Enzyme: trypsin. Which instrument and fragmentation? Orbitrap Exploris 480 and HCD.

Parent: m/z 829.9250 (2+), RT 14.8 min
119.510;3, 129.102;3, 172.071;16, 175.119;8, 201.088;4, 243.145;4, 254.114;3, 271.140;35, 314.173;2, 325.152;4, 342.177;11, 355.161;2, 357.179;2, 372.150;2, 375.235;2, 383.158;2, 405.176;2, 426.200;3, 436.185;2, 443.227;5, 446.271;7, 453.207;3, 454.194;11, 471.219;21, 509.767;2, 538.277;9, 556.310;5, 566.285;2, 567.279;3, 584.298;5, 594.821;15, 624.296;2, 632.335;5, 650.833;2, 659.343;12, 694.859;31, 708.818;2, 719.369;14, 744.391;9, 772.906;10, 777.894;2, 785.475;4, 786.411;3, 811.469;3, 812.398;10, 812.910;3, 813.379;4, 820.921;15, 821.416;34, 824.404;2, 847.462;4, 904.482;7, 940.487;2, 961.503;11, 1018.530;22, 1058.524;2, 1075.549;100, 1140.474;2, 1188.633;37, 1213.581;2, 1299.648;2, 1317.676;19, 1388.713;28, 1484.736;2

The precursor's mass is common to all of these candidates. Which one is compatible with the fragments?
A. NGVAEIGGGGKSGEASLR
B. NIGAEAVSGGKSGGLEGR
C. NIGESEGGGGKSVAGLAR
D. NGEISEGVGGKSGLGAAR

Option A: NGVAEIGGGGKSGEASLR. A count of matched b and y ions gives 28 for A, 3 for B, 3 for C and 5 for D.

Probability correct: 0.99
Fragment matches: 172.071 (b2), 175.119 (y1), 201.088 (int AE), 243.145 (a3), 254.114 (b3-NH3), 271.140 (b3), 314.173 (int AEI), 325.152 (b4-NH3), 342.177 (b4), 357.179 (int GVAE), 375.235 (y3), 443.227 (a5), 446.271 (y4), 453.207 (b5-H2O), 454.194 (b5-NH3), 471.219 (b5), 509.767 (y11 2+), 538.277 (y12 2+), 556.310 (a6), 567.279 (b6-NH3), 584.298 (b6), 594.821 (y13 2+), 624.296 (b7-NH3), 632.335 (y6), 650.833 (y14-NH3 2+), 659.343 (y14 2+), 694.859 (y15 2+), 719.369 (y7), 744.391 (y16 2+), 772.906 (y17 2+), 820.921 (parent-H2O 2+), 821.416 (parent-NH3 2+), 847.462 (y8), 904.482 (y9), 940.487 (b11), 961.503 (y10), 1018.530 (y11), 1058.524 (y12-NH3), 1075.549 (y12), 1188.633 (y13), 1213.581 (b14), 1317.676 (y14), 1388.713 (y15), 1484.736 (b17)